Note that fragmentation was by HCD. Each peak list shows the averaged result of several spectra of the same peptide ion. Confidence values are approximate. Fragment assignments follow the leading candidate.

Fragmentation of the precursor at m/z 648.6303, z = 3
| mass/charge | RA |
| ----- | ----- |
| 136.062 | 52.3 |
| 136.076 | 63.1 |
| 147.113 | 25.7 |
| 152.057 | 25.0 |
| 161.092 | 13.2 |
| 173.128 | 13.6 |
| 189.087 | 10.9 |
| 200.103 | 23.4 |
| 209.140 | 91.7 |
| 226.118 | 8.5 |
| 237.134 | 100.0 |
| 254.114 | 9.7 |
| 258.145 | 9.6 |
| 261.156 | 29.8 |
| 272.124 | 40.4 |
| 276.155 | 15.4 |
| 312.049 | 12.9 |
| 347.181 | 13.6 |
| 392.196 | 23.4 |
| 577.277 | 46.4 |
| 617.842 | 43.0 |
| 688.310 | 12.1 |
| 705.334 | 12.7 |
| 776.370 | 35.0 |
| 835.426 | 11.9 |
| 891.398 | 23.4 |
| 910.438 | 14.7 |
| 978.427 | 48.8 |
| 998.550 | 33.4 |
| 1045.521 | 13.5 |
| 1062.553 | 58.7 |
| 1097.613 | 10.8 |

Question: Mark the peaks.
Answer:
* 147.11 = y1
* 261.16 = y2
* 392.20 = y3
* 577.28 = y5
* 705.33 = y6
* 776.37 = y7
* 891.40 = y8
* 978.43 = y9
* 189.09 = b2
* 688.31 = y6-NH3
* 272.12 = b3-H2O
* 161.09 = a2
* 200.10 = internal-AQ
* 258.15 = internal-VTG
* 136.08 = immonium Y

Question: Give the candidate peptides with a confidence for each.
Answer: TSTVTGGYAQSDAQGQMNK
Assignment confidence: 0.99

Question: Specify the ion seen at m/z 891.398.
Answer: The peak at m/z 891.398 is y8: the last 8 residues (DAQGQMNK), charge 1+.

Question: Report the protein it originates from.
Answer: Outer membrane protein X (ompX, P0A917), residues 25 to 43.

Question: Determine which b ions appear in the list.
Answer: b2.

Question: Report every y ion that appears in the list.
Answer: y1, y2, y3, y5, y6, y7, y8 and y9.